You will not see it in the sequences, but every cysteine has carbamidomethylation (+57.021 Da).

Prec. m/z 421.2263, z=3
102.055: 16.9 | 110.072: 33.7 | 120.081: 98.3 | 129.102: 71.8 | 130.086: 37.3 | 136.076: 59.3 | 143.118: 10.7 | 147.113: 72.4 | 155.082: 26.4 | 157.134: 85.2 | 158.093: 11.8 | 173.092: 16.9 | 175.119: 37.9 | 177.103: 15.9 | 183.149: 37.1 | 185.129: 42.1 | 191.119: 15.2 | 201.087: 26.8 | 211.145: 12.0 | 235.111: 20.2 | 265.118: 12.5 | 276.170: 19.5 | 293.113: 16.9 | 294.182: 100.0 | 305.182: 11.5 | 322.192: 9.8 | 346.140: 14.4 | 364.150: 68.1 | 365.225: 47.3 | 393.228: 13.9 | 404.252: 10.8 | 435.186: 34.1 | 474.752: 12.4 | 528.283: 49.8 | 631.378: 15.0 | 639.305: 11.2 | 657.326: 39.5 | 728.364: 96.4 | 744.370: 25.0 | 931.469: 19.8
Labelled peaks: 175.119: y1 +R | 474.752: y7^2 | 201.087: b2 +EA | 158.093: y1-NH3 | 931.469: y7-NH3 | 728.364: b6-NH3 | 102.055: a1 | 173.092: a2 | 120.081: imm F
Matches:
1. EAIQRFDNLR	0.90
Modifications: none
Calculated monoisotopic mass: 1260.6575 Da
Error: -0.3 ppm
Explained intensity: 25%
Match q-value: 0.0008
Protein match: Coatomer subunit beta (Copb1, P23514)
Measured neutral mass: 1260.657 Da
Stretches of unproven order: E1-A2, Q4-L9

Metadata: The sample was prepared from Rattus norvegicus. The sample: material: primary hippocampal neurons, immunoprecipitate; time: 10 days in vitro. Digestion enzyme: trypsin. Source instrument: Q Exactive HF-X. Where isotope peaks gave a fragment's charge, it was converted to its singly charged m/z.